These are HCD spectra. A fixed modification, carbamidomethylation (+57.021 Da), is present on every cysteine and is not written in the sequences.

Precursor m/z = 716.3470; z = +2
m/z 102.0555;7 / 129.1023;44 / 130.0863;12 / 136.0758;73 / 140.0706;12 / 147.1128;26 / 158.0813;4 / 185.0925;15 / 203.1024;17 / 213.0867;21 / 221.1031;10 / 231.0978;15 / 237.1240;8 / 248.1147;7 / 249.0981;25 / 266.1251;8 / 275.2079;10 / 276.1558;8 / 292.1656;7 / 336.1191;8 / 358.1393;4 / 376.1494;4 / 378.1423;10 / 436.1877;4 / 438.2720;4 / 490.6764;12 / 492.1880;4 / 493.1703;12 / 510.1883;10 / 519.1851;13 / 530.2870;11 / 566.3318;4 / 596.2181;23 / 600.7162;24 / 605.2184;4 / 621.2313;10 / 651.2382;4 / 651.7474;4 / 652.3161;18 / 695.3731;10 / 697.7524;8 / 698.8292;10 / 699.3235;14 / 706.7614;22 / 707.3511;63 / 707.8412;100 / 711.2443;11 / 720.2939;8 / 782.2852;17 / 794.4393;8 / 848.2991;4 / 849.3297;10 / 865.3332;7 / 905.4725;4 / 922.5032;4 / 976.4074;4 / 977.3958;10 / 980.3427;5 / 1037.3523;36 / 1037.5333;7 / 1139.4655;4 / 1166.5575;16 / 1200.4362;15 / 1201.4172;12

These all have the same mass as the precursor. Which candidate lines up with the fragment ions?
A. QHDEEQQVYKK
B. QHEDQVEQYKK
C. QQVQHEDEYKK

B = QHEDQVEQYKK.

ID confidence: secure
Annotation: 707.8412 -> precursor-NH3 2+ | 136.0758 -> imm Y | 707.3511 -> precursor-H2O 2+ | 129.1023 -> y1-H2O | 147.1128 -> y1 | 249.0981 -> b2-NH3 | 652.3161 -> y10 2+ | 1166.5575 -> y9 | 130.0863 -> y1-NH3 | 493.1703 -> b4-NH3 | 378.1423 -> b3-NH3 | 695.3731 -> y5 | 275.2079 -> y2 | 849.3297 -> b7-NH3 | 510.1883 -> b4 | 621.2313 -> b5-NH3 | 977.3958 -> b8-NH3 | 266.1251 -> b2 | 720.2939 -> b6-NH3 | 794.4393 -> y6 | 102.0555 -> imm E | 292.1656 -> internal YK | 248.1147 -> b2-H2O | 1037.5333 -> y8 | 566.3318 -> y4 | 976.4074 -> b8-H2O | 1139.4655 -> b9-H2O | 922.5032 -> y7 | 905.4725 -> y7-NH3 | 492.1880 -> b4-H2O | 438.2720 -> y3